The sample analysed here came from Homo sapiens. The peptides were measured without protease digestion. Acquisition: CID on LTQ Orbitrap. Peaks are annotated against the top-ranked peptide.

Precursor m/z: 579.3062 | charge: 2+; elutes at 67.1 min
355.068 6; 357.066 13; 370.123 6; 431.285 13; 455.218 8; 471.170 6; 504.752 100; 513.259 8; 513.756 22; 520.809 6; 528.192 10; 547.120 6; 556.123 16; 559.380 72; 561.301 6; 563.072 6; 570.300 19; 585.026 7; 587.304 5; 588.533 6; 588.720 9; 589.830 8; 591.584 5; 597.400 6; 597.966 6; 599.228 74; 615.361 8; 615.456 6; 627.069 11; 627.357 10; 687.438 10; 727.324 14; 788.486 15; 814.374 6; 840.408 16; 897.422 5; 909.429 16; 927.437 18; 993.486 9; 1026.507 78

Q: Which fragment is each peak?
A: [(431.285, "y4"), (559.380, "y5 +K"), (687.438, "y7 +GA"), (788.486, "y8 +T"), (370.123, "b3 +[Gln->pyro-Glu]-QEE"), (471.170, "b4 +T"), (528.192, "b5 +G"), (599.228, "b6 +A"), (727.324, "b7 +K"), (840.408, "b8 +I"), (927.437, "b9 +S"), (1026.507, "b10 +V"), (513.756, "b10++"), (909.429, "b9-H2O"), (455.218, "b9-H2O++"), (504.752, "b10-H2O++"), (570.300, "p-H2O++")]

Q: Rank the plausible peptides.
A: [Gln->pyro-Glu]-QEETGAKISVL (very high)